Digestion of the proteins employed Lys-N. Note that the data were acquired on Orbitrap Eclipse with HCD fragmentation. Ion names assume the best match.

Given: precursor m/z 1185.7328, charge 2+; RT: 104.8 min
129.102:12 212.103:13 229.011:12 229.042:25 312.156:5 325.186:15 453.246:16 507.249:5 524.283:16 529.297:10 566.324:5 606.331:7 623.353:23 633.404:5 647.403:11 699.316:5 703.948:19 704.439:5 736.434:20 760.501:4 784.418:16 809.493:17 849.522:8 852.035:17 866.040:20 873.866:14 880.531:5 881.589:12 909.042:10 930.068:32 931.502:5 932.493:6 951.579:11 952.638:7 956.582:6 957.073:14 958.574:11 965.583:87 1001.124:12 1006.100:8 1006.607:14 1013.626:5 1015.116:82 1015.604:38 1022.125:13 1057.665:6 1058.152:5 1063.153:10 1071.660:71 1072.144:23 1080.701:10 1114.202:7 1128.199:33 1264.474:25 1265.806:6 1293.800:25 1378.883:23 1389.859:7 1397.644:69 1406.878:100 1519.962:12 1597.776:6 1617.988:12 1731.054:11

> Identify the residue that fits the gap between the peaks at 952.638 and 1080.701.
Subtraction gives 128.063, which matches the residue mass of glutamine (Q) (128.059).

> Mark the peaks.
mz,ion
881.589,b8
952.638,b9
1080.701,b10
1293.800,b13
647.403,b13^2
1406.878,b14
703.948,b14^2
1617.988,b16
809.493,b16^2
1731.054,b17
866.040,b17^2
930.068,b18^2
965.583,b19^2
1015.116,b20^2
1071.660,b21^2
1128.199,b22^2
1389.859,b14-17
956.582,b19-18^2
957.073,b19-17^2
1006.100,b20-18^2
1006.607,b20-17^2
1063.153,b21-17^2
1265.806,a13
1378.883,a14
212.103,int PN
325.186,int LPN
453.246,int PNIQ
524.283,int PNIQA
623.353,int PNIQAV

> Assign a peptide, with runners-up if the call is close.
KLLGRVTIAQGGVLPNIQAVLLP [0.99]